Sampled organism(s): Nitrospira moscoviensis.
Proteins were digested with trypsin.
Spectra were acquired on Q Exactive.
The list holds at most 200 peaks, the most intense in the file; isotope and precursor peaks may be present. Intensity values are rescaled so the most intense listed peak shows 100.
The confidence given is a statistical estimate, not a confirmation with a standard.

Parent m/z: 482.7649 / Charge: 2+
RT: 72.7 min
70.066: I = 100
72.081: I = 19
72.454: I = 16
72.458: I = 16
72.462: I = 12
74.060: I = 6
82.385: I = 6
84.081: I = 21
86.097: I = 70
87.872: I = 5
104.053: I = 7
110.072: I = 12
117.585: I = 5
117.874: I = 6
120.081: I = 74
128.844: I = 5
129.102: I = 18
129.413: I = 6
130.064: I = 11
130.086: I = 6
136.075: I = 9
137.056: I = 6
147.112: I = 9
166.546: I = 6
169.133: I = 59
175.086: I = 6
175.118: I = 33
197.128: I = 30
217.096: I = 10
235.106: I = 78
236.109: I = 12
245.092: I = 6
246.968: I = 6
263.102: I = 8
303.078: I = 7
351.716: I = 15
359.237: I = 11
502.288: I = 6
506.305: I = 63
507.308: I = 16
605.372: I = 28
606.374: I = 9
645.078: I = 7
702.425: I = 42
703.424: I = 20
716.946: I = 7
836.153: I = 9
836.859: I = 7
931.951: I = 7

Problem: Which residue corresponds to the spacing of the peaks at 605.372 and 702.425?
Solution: The gap comes to 97.053. The residue that fits is proline (P), residue mass 97.053.

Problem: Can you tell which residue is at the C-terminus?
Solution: Arginine (R)

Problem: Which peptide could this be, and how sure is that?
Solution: DFPVFLAR, very strong

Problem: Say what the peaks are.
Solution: 70.07 = immonium P | 72.08 = immonium V | 86.10 = immonium L/I | 120.08 = immonium F | 169.13 = int. PV-CO | 175.12 = y1 | 197.13 = int. PV | 235.11 = a2 | 236.11 = a2 M+1 | 245.09 = b2-H2O | 263.10 = b2 | 351.72 = y6++ | 359.24 = y3 | 506.31 = y4 | 507.31 = y4 M+1 | 605.37 = y5 | 606.37 = y5 M+1 | 702.43 = y6 | 703.42 = y6 M+1

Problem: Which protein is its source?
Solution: Iron-containing redox enzyme family protein (NITMOv2_2372, A0A0K2GDV4), residues 53 to 60.